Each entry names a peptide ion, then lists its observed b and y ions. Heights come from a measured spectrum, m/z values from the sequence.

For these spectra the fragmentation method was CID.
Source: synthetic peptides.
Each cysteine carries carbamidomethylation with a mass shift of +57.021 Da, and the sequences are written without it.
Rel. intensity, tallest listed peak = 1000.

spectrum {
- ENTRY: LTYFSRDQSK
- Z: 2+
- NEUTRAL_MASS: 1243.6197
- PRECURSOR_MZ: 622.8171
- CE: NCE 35
#mz, relative abundance, Annotation
215.139, 52, b(2)
234.145, 61, y(2)
317.169, 10, y(5)++
362.203, 138, y(3)
378.202, 28, b(3)
434.220, 69, y(7)++
442.219, 10, b(7)++
477.230, 54, y(4)
515.751, 1000, y(8)++
525.271, 12, b(4)
549.764, 34, b(9)++
566.275, 549, y(9)++
612.303, 7, b(5)
633.331, 60, y(5)
720.363, 307, y(6)
768.404, 61, b(6)
867.432, 353, y(7)
883.431, 519, b(7)
1011.489, 180, b(8)
1030.495, 307, y(8)
1098.521, 154, b(9)
1131.543, 27, y(9)
}

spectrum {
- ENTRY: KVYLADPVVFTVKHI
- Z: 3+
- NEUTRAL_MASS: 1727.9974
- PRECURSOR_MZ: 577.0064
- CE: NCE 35
#mz, relative abundance, Annotation
196.121, 4, b(3)++
199.132, 2, y(3)++
228.171, 30, b(2)
269.161, 95, y(2)
288.181, 1, b(5)++
299.190, 16, y(5)++
345.695, 3, b(6)++
372.724, 113, y(6)++
391.234, 16, b(3)
394.221, 97, b(7)++
397.256, 40, y(3)
422.258, 100, y(7)++
443.755, 27, b(8)++
471.792, 10, y(8)++
493.289, 40, b(9)++
496.324, 61, y(4)
504.318, 31, b(4)
520.319, 440, y(9)++
566.824, 12, b(10)++
597.372, 135, y(5)
613.351, 112, y(11)++
617.348, 22, b(11)++
666.882, 9, b(12)++
669.893, 84, y(12)++
690.382, 284, b(6)
730.929, 14, b(13)++
744.440, 352, y(6)
751.424, 1000, y(13)++
787.435, 77, b(7)
800.958, 903, y(14)++
843.509, 190, y(7)
886.503, 264, b(8)
942.577, 13, y(8)
985.572, 97, b(9)
1039.630, 93, y(9)
1132.640, 12, b(10)
1154.657, 18, y(10)
1225.694, 20, y(11)
1233.688, 4, b(11)
1332.756, 9, b(12)
1338.778, 4, y(12)
1460.851, 3, b(13)
1501.841, 1, y(13)
}

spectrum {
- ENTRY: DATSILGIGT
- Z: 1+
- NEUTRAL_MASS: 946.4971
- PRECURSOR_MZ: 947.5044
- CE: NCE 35
#mz, relative abundance, Annotation
288.119, 1, b(3)
347.193, 4, y(4)
375.151, 5, b(4)
460.277, 100, y(5)
488.235, 35, b(5)
573.361, 37, y(6)
601.319, 136, b(6)
658.341, 287, b(7)
660.393, 21, y(7)
761.440, 18, y(8)
771.425, 1000, b(8)
828.446, 556, b(9)
832.477, 1, y(9)
}

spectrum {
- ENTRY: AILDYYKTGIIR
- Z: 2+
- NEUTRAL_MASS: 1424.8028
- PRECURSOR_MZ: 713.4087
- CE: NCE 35
#mz, relative abundance, Annotation
288.203, 33, y(2)
298.213, 21, b(3)
344.229, 10, y(6)++
401.287, 23, y(3)
413.239, 72, b(4)
425.761, 11, y(7)++
434.234, 1, b(7)++
458.309, 181, y(4)
507.293, 248, y(8)++
513.269, 47, b(9)++
559.356, 500, y(5)
564.806, 308, y(9)++
569.811, 3, b(10)++
576.303, 64, b(5)
621.348, 1000, y(10)++
626.353, 65, b(11)++
677.890, 110, y(11)++
687.451, 458, y(6)
739.366, 59, b(6)
850.515, 566, y(7)
867.461, 19, b(7)
968.509, 71, b(8)
1013.578, 312, y(8)
1025.530, 11, b(9)
1128.605, 304, y(9)
1138.614, 30, b(10)
1241.689, 189, y(10)
1251.698, 38, b(11)
1354.773, 1, y(11)
}

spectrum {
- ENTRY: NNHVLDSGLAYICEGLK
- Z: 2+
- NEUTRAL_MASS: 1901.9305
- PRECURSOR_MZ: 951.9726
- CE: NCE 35
#mz, relative abundance, Annotation
317.218, 25, y(3)
366.152, 135, b(3)
419.196, 6, b(8)++
446.261, 47, y(4)
465.220, 257, b(4)
477.242, 4, y(8)++
511.257, 10, b(10)++
562.294, 13, y(10)++
578.305, 138, b(5)
606.292, 256, y(5)
649.330, 14, b(12)++
663.324, 12, y(12)++
693.331, 196, b(6)
719.376, 283, y(6)
729.346, 22, b(13)++
769.400, 93, y(14)++
780.363, 164, b(7)
822.378, 37, b(15)++
837.930, 1000, y(15)++
878.920, 60, b(16)++
882.439, 306, y(7)
894.951, 133, y(16)++
953.476, 24, y(8)
1021.506, 201, b(10)
1066.560, 91, y(9)
1123.582, 318, y(10)
1184.569, 185, b(11)
1210.614, 563, y(11)
1297.654, 155, b(12)
1325.641, 415, y(12)
1438.725, 834, y(13)
1457.684, 45, b(13)
1537.793, 229, y(14)
1586.727, 83, b(14)
1643.748, 1, b(15)
1674.852, 18, y(15)
1756.832, 9, b(16)
}

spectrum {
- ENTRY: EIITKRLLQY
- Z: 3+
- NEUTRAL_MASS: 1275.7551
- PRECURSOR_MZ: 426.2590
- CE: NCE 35
#mz, relative abundance, Annotation
182.081, 1000, y(1)
243.134, 17, b(2)
293.184, 55, b(5)++
310.140, 132, y(2)
346.708, 7, y(5)++
356.218, 4, b(3)
371.235, 26, b(6)++
410.756, 41, y(6)++
457.266, 1, b(4)
461.279, 206, y(7)++
484.319, 35, b(8)++
517.821, 295, y(8)++
536.308, 3, y(4)
548.348, 56, b(9)++
574.364, 4, y(9)++
585.361, 1, b(5)
692.409, 1, y(5)
741.462, 7, b(6)
854.546, 1, b(7)
921.552, 1, y(7)
}

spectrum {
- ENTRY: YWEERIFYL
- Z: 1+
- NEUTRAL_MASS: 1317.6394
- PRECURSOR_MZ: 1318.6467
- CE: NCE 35
#mz, relative abundance, Annotation
479.193, 8, b(3)
608.235, 9, b(4)
711.419, 365, y(5)
764.336, 267, b(5)
840.461, 1000, y(6)
877.420, 54, b(6)
969.504, 43, y(7)
1024.489, 143, b(7)
1155.583, 80, y(8)
1187.552, 467, b(8)
}